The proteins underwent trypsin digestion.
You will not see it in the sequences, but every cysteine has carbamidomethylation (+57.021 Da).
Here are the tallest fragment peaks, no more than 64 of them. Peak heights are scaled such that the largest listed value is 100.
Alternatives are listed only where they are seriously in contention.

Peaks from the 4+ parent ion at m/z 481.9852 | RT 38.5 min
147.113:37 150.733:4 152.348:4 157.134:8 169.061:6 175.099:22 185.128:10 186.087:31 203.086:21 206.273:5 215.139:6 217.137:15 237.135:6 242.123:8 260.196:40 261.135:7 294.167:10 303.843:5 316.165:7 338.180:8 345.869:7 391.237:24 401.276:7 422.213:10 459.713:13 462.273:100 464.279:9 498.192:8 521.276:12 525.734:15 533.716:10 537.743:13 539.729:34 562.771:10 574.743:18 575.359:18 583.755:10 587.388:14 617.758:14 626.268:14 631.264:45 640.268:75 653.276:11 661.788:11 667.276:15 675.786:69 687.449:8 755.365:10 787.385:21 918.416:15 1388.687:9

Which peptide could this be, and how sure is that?
GQVHVEHMCSNALAMIK (confidence 0.99)

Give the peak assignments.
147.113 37 y1
150.733 4 ?
152.348 4 ?
157.134 8 internal AL-CO
169.061 6 b2-NH3
175.099 22 ?
185.128 10 internal AL
186.087 31 b2
203.086 21 internal AM
206.273 5 ?
215.139 6 ?
217.137 15 ?
237.135 6 internal VH
242.123 8 ?
260.196 40 y2
261.135 7 ?
294.167 10 ?
303.843 5 ?
316.165 7 ?
338.180 8 ?
345.869 7 ?
391.237 24 y3
401.276 7 ?
422.213 10 b4
459.713 13 b8++
462.273 100 y4
464.279 9 ?
498.192 8 ?
521.276 12 b5
525.734 15 ?
533.716 10 ?
537.743 13 ?
539.729 34 b9++
562.771 10 ?
574.743 18 ?
575.359 18 y5
583.755 10 ?
587.388 14 ?
617.758 14 ?
626.268 14 ?
631.264 45 b11-H2O++
640.268 75 b11++
653.276 11 ?
661.788 11 ?
667.276 15 b12-NH3++
675.786 69 b12++
687.449 8 ?
755.365 10 ?
787.385 21 b7
918.416 15 b8
1388.687 9 ?

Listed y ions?
y1, y2, y3, y4 and y5.

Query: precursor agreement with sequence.
Referenced to the computed m/z of 481.9852, the error is 0.0 ppm.